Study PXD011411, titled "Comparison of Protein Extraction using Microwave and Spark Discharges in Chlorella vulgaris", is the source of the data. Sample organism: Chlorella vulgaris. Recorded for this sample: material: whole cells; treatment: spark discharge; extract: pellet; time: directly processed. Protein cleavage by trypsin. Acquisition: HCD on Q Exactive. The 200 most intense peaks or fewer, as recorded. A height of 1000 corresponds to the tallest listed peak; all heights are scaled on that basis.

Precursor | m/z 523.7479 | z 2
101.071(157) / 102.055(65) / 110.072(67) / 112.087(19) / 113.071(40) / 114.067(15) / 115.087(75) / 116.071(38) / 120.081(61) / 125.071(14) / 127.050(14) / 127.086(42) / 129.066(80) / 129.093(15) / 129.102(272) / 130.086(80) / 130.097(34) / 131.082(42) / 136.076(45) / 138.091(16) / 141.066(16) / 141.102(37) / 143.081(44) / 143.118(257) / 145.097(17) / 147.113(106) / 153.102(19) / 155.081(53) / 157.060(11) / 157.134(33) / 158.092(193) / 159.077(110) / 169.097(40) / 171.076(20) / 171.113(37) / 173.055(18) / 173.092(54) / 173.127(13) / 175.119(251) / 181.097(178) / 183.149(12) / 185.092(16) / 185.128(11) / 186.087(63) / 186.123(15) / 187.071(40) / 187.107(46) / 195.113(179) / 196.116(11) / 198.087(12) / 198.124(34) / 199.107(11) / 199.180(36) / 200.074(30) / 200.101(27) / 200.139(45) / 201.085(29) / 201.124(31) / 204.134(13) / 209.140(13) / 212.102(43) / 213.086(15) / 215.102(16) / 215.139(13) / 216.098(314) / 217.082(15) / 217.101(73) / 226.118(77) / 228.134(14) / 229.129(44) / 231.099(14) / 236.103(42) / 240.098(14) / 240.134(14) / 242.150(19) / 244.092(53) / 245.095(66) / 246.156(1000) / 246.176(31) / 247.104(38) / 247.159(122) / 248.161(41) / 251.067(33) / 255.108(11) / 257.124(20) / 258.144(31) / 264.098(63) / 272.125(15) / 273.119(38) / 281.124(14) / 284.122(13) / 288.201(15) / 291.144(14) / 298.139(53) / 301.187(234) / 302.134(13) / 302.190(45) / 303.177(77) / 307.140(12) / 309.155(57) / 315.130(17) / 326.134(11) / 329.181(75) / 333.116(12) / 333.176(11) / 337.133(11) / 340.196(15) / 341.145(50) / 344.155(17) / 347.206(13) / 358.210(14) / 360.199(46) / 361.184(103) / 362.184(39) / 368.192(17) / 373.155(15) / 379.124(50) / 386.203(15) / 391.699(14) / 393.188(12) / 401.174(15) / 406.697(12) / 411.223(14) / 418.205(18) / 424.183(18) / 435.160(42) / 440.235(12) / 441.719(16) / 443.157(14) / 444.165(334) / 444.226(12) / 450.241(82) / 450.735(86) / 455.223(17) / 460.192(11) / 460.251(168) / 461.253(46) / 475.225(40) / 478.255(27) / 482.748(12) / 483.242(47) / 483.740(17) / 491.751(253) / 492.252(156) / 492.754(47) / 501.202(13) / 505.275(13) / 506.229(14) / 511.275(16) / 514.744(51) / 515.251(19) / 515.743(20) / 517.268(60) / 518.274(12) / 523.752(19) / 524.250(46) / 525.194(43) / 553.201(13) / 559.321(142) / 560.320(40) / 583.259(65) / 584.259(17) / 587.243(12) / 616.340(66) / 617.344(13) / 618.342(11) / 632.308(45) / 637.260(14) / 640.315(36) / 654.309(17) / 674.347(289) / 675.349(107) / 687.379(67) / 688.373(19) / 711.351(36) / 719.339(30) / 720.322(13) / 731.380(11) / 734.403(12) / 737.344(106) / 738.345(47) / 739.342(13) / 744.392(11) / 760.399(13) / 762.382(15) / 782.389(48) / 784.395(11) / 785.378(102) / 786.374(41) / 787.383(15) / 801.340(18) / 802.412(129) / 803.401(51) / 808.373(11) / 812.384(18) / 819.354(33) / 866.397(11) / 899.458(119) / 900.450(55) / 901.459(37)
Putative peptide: M(+15.99)PQDVVDAR
Posterior probability: 99%
Alternative assignments: none close
Chemical formula: C42H71N13O16S; Calculated monoisotopic mass: 1045.4862 Da; Precursor error: -4.8 ppm; Explained intensity: 41%; Bond coverage: 8 of 8; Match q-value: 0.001; Protein match: Cytochrome b-c1 complex subunit 7 (D9Q98_003500, A0A9D4TT02); Protein's organism: Chlorella vulgaris; Observed mass: 1045.481 Da; Stretches of unproven order: none
Labelled peaks: 101.071 imm(Q), 112.087 imm(R-NH3), 158.092 y1-NH3, 175.119 y1, 181.097 b2-CH4SO, 229.129 y2-NH3, 245.095 b2, 246.156 y2, 247.159 y2 isotope, 248.161 y2 2nd isotope, 309.155 b3-CH4SO, 341.145 PQD internal, 344.155 y3-NH3, 361.184 y3, 362.184 y3 isotope, 373.155 b3, 424.183 b4-CH4SO, 441.719 y8-NH3++, 460.251 y4, 461.253 y4 isotope, 491.751 precursor-CH4SO++, 492.252 precursor-CH4SO++ isotope, 492.754 precursor-CH4SO++ 2nd isotope, 514.744 precursor-H2O++, 523.752 precursor++, 559.321 y5, 560.320 y5 isotope, 654.309 PQDVVD internal, 674.347 y6, 675.349 y6 isotope, 737.344 b7-CH4SO, 738.345 b7-CH4SO isotope, 739.342 b7-CH4SO 2nd isotope, 784.395 y7-H2O, 785.378 y7-NH3, 786.374 y7-NH3 isotope, 787.383 y7-NH3 2nd isotope, 801.340 b7, 802.412 y7, 899.458 y8